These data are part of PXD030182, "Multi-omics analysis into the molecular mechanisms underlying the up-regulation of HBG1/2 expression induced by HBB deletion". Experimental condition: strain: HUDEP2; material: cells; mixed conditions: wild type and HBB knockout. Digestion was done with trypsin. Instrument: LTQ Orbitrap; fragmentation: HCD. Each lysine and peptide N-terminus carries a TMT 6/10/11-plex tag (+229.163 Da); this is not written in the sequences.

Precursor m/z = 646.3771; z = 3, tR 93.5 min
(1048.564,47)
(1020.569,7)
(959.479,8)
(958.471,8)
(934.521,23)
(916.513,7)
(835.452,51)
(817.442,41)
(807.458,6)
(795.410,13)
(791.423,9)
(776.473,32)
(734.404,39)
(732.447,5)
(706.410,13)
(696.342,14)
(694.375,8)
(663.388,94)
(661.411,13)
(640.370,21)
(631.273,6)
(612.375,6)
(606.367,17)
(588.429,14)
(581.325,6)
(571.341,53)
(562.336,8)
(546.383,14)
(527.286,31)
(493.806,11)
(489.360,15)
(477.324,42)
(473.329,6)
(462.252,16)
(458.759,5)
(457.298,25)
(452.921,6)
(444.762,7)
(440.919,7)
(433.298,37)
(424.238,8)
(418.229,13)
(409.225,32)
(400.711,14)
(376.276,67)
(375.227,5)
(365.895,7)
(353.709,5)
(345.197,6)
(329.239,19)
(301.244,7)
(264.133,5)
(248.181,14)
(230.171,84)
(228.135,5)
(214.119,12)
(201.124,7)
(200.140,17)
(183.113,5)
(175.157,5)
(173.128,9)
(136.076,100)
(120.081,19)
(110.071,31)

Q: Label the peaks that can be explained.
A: 136.076 (imm(Y)); 173.128 (internal-TV-CO); 183.113 (internal-TV-H2O); 200.140 (internal-NI-CO); 201.124 (internal-TV); 214.119 (internal-VN); 228.135 (internal-NI); 230.171 (tag ion); 301.244 (a1); 329.239 (b1); 376.276 (y1); 457.298 (b2); 477.324 (y2); 571.341 (b3); 606.367 (y3); 640.370 (precursor-H2O+++); 663.388 (y4); 706.410 (a4); 734.404 (b4); 776.473 (y5); 807.458 (a5); 817.442 (b5-H2O); 835.452 (b5); 916.513 (b6-H2O); 934.521 (b6); 1020.569 (a7); 1048.564 (b7)

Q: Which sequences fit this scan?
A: VQNYTVNILGETK 0.99